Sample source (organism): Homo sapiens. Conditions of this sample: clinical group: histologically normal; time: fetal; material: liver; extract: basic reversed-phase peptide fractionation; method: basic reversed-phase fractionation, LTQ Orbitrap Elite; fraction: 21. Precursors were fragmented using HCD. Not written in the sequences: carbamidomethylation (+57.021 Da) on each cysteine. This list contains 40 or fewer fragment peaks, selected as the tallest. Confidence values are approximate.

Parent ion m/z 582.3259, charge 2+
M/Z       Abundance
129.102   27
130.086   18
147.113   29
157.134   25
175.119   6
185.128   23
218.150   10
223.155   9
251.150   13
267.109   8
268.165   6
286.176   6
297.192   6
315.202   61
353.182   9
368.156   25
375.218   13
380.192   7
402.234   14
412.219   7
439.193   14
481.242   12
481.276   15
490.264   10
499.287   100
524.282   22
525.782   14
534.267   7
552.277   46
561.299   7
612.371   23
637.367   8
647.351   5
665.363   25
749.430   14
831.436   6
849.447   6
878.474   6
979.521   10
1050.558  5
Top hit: IATEHIPSPAK (secure, 99%)
PTMs: none
Molecular formula: C52H86N14O16
Theoretical neutral mass: 1162.6346 Da
Precursor error: +2.3 ppm
Explained intensity: 97%
Bond coverage: 10 of 10
Source protein: Hydroxymethylglutaryl-CoA synthase, cytoplasmic (HMGCS1, Q01581)
Location: 488-498
Species: Homo sapiens
Measured neutral mass: 1162.637 Da
Stretches of unproven order: none
Labelled peaks:
129.102,y1-H2O+
130.086,y1-NH3+
147.113,y1+
157.134,a2+
185.128,b2+
218.150,y2+
223.155,internal HI-CO
251.150,internal HI
267.109,internal EH
268.165,b3-H2O+
286.176,b3+
297.192,y3-H2O+
315.202,y3+
353.182,internal PSPA
368.156,internal TEH
375.218,y7++
380.192,internal EHI
402.234,y4+
439.193,internal ATEH
481.242,internal TEHI
481.276,y5-H2O+
490.264,y9++
499.287,y5+
524.282,a5+
525.782,y10++
534.267,b5-H2O+
552.277,b5+
612.371,y6+
637.367,a6+
647.351,b6-H2O+
665.363,b6+
749.430,y7+
831.436,b8-H2O+
849.447,b8+
878.474,y8+
979.521,y9+
1050.558,y10+